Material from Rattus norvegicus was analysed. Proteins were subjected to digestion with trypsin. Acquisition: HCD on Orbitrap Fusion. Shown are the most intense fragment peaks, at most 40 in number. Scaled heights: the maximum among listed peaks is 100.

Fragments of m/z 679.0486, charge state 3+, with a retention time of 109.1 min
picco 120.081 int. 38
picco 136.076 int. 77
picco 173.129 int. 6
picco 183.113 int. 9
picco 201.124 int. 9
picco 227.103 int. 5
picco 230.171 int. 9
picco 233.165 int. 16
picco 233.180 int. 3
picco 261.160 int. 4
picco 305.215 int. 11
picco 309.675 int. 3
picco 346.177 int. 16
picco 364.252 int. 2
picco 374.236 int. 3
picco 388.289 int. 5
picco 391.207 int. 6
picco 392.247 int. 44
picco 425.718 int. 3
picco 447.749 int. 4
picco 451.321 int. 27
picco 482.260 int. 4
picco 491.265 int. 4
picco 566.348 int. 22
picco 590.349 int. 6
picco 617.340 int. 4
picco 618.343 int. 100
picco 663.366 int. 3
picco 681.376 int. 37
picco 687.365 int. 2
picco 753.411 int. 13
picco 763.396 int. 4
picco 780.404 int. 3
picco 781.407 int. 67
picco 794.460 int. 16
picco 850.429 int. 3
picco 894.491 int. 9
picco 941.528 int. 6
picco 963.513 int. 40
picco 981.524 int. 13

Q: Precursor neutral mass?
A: Result 2034.124 Da; calc: (m/z − 1.00728) × 3.

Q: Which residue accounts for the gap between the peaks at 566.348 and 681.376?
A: Measured gap 115.028 versus residue mass 115.027: a match to aspartate (D).

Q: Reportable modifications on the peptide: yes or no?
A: Yes, it has a TMTpro tag on the N-terminus and a TMTpro tag on K12.

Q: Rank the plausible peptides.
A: [TMTpro]-SPEYLSLFIDDK[TMTpro]
Estimated probability: 0.99

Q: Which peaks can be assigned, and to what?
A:
immonium F: 120.081
immonium Y: 136.076
int LS-CO: 173.129
int LS-H2O: 183.113
int LS: 201.124
int PE: 227.103
int LF-CO: 233.165
int LF: 261.160
tag ion: 305.215
a_1: 364.252
b_1: 392.247
y_1: 451.321
y_2: 566.348
a_3: 590.349
b_3: 618.343
y_3-H2O: 663.366
y_3: 681.376
a_4: 753.411
b_4-H2O: 763.396
b_4: 781.407
y_4: 794.460
b_5: 894.491
y_5: 941.528
b_6-H2O: 963.513
b_6: 981.524

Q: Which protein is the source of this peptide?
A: Cullin-3 (Cul3, B5DF89), residues 384 to 395.

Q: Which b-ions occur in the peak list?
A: b1, b3, b4, b5 and b6.

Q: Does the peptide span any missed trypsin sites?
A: Count: 0.

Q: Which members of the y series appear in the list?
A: y1, y2, y3, y4 and y5.